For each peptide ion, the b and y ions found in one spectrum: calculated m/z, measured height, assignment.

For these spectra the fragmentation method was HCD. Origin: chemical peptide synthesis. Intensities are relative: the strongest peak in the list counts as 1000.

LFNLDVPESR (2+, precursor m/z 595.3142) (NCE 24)
> 175.1190 14 = y1
> 261.1598 480 = b2
> 262.1510 89 = y2
> 375.2027 578 = b3
> 391.1936 19 = y3
> 408.2165 9 = y7^2
> 465.2380 122 = y8^2
> 488.2463 1000 = y4
> 488.2867 129 = b4
> 538.7722 108 = y9^2
> 587.3148 463 = y5
> 603.3137 128 = b5
> 702.3417 967 = y6
> 799.4349 2 = b7
> 815.4258 368 = y7
> 928.4775 7 = b8
> 929.4687 982 = y8
> 1015.5095 2 = b9
> 1076.5371 74 = y9

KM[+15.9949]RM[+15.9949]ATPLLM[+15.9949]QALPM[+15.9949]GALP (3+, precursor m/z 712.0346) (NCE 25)
> 116.0706 610 = y1
> 229.1547 169 = y2
> 376.1831 4 = b6^2
> 481.2515 5 = b8^2
> 504.2487 4 = y5
> 537.7936 7 = b9^2
> 601.3014 29 = y6
> 611.3113 18 = b10^2
> 675.3405 18 = b11^2
> 710.8591 68 = b12^2
> 751.3589 6 = b6
> 767.4011 1000 = b13^2
> 815.9275 17 = b14^2
> 889.4452 55 = b15^2
> 917.9559 214 = b16^2
> 953.4745 794 = b17^2
> 1010.0165 618 = b18^2
> 1074.5798 6 = b9
> 1533.7950 25 = b13

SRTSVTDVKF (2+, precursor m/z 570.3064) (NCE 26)
> 166.0863 48 = y1
> 244.1404 14 = b2
> 294.1812 321 = y2
> 316.6718 2 = b6^2
> 345.1881 4 = b3
> 374.1852 50 = b7^2
> 393.2496 415 = y3
> 423.7194 23 = b8^2
> 432.2201 8 = b4
> 487.7669 68 = b9^2
> 508.2766 11 = y4
> 531.2885 61 = b5
> 609.3243 15 = y5
> 632.3362 47 = b6
> 708.3926 2 = y6
> 747.3632 1000 = b7
> 795.4247 4 = y7
> 846.4316 904 = b8
> 896.4724 14 = y8
> 974.5266 44 = b9

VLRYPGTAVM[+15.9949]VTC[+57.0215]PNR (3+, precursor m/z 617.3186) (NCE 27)
> 175.1190 97 = y1
> 213.1598 51 = b2
> 273.6263 47 = y4^2
> 324.1501 62 = y5^2
> 369.2609 40 = b3
> 373.6843 33 = y6^2
> 386.2146 340 = y3
> 394.2267 34 = b7^2
> 429.7452 427 = b8^2
> 447.2020 144 = y7^2
> 479.2794 331 = b9^2
> 496.7362 115 = y8^2
> 532.2548 19 = y9^2
> 532.3242 74 = b4
> 546.2453 397 = y4
> 552.7972 444 = b10^2
> 602.3314 61 = b11^2
> 647.2930 1000 = y5
> 652.8552 53 = b12^2
> 659.8157 26 = y12^2
> 686.3984 33 = b6
> 746.3614 750 = y6
> 787.4461 98 = b7
> 819.3979 50 = y14^2
> 858.4832 681 = b8
> 893.3968 544 = y7
> 957.5516 283 = b9
> 992.4652 58 = y8
> 1104.5870 90 = b10
> 1203.6554 23 = b11